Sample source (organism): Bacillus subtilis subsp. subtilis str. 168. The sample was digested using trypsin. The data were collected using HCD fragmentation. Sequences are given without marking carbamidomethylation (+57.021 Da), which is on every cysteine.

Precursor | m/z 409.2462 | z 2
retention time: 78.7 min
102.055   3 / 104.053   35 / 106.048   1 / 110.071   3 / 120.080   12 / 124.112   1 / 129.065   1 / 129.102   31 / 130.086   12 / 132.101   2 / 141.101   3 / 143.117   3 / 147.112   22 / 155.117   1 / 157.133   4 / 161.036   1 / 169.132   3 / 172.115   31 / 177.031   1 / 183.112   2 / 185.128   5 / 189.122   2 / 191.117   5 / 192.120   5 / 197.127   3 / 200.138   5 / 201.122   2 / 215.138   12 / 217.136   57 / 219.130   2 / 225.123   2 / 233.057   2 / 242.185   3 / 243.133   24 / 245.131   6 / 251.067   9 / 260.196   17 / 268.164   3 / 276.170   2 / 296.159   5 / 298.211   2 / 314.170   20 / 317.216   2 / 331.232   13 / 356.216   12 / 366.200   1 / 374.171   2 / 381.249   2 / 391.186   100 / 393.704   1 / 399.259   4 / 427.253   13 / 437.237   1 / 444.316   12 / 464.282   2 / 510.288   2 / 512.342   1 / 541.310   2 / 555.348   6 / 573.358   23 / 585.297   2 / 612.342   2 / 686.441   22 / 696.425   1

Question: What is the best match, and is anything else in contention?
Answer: MLELAIK
Conf.: 99%

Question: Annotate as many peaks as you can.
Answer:
102.055  imm E
104.053  imm M
129.102  y1-H2O
130.086  y1-NH3
147.112  y1
217.136  a2
242.185  y2-H2O
245.131  b2
260.196  y2
296.159  internal-ELA-H2O
298.211  internal-LAI
314.170  internal-ELA
331.232  y3
356.216  internal-LEL
374.171  b3
427.253  internal-LELA
444.316  y4
555.348  y5-H2O
573.358  y5
686.441  y6

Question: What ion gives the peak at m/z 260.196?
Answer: The ion y2 accounts for m/z 260.196: the last 2 residues (IK), charge 1+.

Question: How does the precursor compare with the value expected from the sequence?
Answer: Computed m/z 409.2462, giving -0.1 ppm error.

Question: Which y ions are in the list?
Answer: y1, y2, y3, y4, y5 and y6.

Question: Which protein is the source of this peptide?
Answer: Large ribosomal subunit protein uL13 (rplM, P70974), residues 101 to 107.